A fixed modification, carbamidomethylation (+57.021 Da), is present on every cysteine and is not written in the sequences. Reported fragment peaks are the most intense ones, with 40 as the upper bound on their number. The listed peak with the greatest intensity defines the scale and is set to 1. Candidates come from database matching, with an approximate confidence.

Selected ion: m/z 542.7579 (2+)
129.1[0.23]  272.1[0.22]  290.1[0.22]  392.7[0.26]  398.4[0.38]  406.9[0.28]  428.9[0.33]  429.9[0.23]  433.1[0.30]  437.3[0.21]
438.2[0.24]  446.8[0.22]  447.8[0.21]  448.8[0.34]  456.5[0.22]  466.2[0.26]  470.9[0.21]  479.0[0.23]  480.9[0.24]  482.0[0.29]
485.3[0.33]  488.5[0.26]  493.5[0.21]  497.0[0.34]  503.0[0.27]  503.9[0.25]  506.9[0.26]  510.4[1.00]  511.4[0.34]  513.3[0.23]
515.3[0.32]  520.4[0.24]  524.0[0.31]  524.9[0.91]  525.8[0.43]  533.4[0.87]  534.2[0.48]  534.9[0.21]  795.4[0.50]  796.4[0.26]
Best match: ECPNPKPDK
Confidence: 60%
Close rivals: something unlisted (40%)
Observed mass: 1083.501 Da
What each peak is: y1-H2O = 129.1; b2-H2O = 272.1; b2 = 290.1; y7++ = 398.4; precursor-H2O++ = 533.4; y7 = 795.4; y7 iso1 = 796.4

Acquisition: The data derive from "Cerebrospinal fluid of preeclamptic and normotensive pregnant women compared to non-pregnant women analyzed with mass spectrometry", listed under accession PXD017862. Biological source: Homo sapiens. The digest was prepared with trypsin. The instrument was Orbitrap Fusion Lumos. MS2 resolution: low (0.5 m/z tolerance).